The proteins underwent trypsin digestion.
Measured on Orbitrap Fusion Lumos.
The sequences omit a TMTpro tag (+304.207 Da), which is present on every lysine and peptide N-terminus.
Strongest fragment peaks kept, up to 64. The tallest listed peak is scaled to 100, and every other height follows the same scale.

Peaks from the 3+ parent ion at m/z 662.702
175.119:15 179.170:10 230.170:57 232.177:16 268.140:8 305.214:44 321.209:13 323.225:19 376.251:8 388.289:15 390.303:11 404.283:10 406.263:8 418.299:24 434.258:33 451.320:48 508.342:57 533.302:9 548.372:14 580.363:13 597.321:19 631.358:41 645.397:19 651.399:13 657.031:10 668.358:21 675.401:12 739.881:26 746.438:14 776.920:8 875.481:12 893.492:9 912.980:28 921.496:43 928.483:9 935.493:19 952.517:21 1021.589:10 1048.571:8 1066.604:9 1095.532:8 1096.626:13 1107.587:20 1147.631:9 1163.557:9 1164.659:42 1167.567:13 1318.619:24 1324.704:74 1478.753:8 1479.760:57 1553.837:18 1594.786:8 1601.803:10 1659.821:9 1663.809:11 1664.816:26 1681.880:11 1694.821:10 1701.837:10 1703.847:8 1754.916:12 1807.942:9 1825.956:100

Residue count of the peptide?
13 residues.

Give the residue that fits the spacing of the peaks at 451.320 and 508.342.
Observed difference: 57.022. Matching residue: glycine (G). Residue mass: 57.021.

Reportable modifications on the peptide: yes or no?
Nope.

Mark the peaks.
{"451.320": "y1 +K", "508.342": "y2 +G", "921.496": "y7", "776.920": "y12^2", "434.258": "b1 +E", "597.321": "b2 +Y", "668.358": "b3 +A", "952.517": "b5 +QR", "533.302": "b6^2 +I", "1478.753": "b11", "739.881": "b11^2", "935.493": "b5-NH3", "1048.571": "b6-NH3", "406.263": "a1", "657.031": "precursor-NH3^3", "305.214": "whole tag"}

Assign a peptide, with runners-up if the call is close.
EYAQRIPSGGDGK 99%

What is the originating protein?
Integrin alpha-1 (Itga1, Q3V3R4), residues 615 to 627.

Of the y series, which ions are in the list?
y1, y2, y7 and y12.

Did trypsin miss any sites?
1 altogether: after R5.

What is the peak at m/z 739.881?
m/z 739.881: b11^2, the first 11 residues (EYAQRIPSGGD), charge 2+.